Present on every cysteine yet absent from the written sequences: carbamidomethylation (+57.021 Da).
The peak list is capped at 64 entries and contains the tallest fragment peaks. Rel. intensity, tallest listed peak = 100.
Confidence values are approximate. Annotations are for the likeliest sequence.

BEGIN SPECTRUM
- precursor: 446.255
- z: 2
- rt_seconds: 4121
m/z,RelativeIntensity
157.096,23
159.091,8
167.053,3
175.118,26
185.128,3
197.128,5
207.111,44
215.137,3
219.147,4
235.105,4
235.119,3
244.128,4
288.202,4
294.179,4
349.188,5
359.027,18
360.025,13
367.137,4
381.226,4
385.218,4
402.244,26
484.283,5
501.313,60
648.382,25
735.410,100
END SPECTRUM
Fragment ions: 157.096 [b2]; 175.118 [y1]; 207.111 [int. SF-CO]; 235.105 [int. SF]; 244.128 [b3]; 288.202 [y2]; 385.218 [y3-NH3]; 402.244 [y3]; 484.283 [y4-NH3]; 501.313 [y4]; 648.382 [y5]; 735.410 [y6]
Possible peptides:
1) GVSFVNLR | 0.99
Modifications: none
Theoretical neutral mass: 890.4974 Da
Observed mass: 890.495 Da

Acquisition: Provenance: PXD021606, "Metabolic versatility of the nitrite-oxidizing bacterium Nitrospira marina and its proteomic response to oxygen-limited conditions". Sample from Nitrospira marina Nb-295. Sample conditions: strain: Nb-295; material: cells. Enzymatic digestion was performed using trypsin. The experiment used Q Exactive as its mass spectrometer.